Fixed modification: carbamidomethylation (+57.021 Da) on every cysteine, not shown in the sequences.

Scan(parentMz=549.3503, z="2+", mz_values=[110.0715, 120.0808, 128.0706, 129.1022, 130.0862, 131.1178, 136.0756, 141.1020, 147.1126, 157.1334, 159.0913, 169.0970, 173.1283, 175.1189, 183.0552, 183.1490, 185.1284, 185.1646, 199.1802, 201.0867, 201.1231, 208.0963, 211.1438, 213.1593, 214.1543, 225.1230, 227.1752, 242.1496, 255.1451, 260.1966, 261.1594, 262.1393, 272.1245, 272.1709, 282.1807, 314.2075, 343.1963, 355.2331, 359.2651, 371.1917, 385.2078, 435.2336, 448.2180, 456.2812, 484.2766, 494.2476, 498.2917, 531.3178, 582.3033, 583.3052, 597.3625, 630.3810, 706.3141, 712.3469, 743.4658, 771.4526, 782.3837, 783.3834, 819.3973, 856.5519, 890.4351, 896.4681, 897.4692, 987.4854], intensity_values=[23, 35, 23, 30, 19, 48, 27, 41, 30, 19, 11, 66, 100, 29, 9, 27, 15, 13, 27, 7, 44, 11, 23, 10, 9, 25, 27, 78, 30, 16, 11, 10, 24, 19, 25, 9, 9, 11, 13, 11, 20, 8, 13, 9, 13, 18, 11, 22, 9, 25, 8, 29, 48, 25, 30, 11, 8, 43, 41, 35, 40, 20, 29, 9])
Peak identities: 129.1022 = y1-H2O; 130.0862 = y1-NH3; 147.1126 = y1; 214.1543 = a2; 225.1230 = b2-NH3; 242.1496 = b2; 260.1966 = y2; 272.1245 = internal-VGD; 355.2331 = b3; 359.2651 = y3; 371.1917 = internal-VGDV; 385.2078 = internal-IVGD; 456.2812 = y4-H2O; 531.3178 = y5; 630.3810 = y6; 743.4658 = y7; 856.5519 = y8
Top candidate: LQIIVGDVLK
Probability correct: 50%
Alternatives: LQILVGDVLK (50%)
The sequence fits with Ile and with Leu.
Measured neutral mass: 1096.686 Da

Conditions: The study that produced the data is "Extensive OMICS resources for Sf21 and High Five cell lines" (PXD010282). The study covers Spodoptera frugiperda and Trichoplusia ni. Conditions of this sample: strain: Sf21; material: cells; extract: tryptic peptides, high pH reversed-phase prefractionated; method: MaxQuant Andromeda peak list, HCD FTMS. Digestion of the proteins employed trypsin. Multiply charged fragments may be listed at their singly charged m/z, since the data were charge-deconvoluted.